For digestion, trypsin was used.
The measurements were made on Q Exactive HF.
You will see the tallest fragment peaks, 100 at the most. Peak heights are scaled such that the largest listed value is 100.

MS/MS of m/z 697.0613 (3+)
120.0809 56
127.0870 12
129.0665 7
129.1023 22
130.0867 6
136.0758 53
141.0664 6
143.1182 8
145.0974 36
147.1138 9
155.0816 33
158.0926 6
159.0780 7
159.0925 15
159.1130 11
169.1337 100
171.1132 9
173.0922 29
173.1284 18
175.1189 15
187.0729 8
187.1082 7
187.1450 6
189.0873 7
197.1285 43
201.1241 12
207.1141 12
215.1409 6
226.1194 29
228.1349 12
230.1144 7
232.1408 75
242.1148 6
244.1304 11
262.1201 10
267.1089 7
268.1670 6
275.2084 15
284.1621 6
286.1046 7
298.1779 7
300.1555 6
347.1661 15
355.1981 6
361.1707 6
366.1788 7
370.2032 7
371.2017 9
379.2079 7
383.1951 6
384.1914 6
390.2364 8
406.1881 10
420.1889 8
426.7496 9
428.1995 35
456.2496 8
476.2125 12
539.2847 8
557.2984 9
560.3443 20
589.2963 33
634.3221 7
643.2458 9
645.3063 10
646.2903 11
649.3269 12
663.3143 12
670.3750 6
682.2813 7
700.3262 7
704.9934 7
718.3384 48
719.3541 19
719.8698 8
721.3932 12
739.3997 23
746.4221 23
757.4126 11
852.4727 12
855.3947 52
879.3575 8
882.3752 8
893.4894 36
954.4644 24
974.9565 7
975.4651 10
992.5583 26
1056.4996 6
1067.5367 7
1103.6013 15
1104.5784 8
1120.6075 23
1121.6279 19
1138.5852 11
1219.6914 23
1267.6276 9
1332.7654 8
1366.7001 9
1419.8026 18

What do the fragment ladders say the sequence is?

Precursor m/z 697.0613 at 3+ works out to 2088.162 Da neutral mass.

y ladder, read from the C-terminal end, beginning with water plus a proton (19.018):
y1 147.1138: +128.0960 = K
y2 275.2084: +128.0946 = K
y3 390.2364: +115.0280 = D
y5 560.3443: +170.1079 = a mass that would fit A + V, or G + L/I
y6 746.4221: +186.0778 = W
y7 893.4894: +147.0673 = F
y8 992.5583: +99.0689 = V
y9 1120.6075: +128.0492 = Q
y10 1219.6914: +99.0839 = V
y11 1332.7654: +113.0740 = L/I
y12 1419.8026: +87.0372 = S
Spacing between the final y ion and MH+: 669.37 = a gap of unknown composition

b series, N-terminal end first, starting from the mass of a proton (1.007):
b2 197.1285: +196.1212 = a mass that would fit P + V
b3 298.1779: +101.0494 = T
b5 456.2496: +158.0717 = a mass that would fit A + S, or G + T
b6 557.2984: +101.0488 = T
b7 670.3750: +113.0766 = L/I
b8 757.4126: +87.0376 = S

These steps get as far as [196.1212 Da]T[158.0717 Da]TLSLVQVFW[170.1079 Da]DKK, leaving the gaps open. L = Leu or Ile.

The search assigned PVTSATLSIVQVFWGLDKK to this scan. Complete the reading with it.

PV weighs 196.121, for the gap of 196.1212.
SA weighs 158.069, for the gap of 158.0717.
GL weighs 170.106, for the gap of 170.1079.
The whole peptide comes to 2088.162 Da, against 2088.162 measured.

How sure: 99%
Fragment assignments: 169.1337: a2; 120.0809: imm(F); 197.1285: b2; 893.4894: y7; 992.5583: y8; 739.3997: b8-H2O; 1219.6914: y10; 746.4221: y6; 1120.6075: y9; 129.1023: y1-H2O; 560.3443: y5; 1419.8026: y12; 1103.6013: y9-NH3; 159.0925: imm(W); 275.2084: y2; 852.4727: b9-H2O; 757.4126: b8; 557.2984: b6; 147.1138: y1; 1332.7654: y11; 539.2847: b6-H2O; 390.2364: y3; 456.2496: b5; 298.1779: b3; 187.1082: y3-NH3 2+; 130.0867: y1-NH3; 670.3750: b7; 361.1707: int. TSAT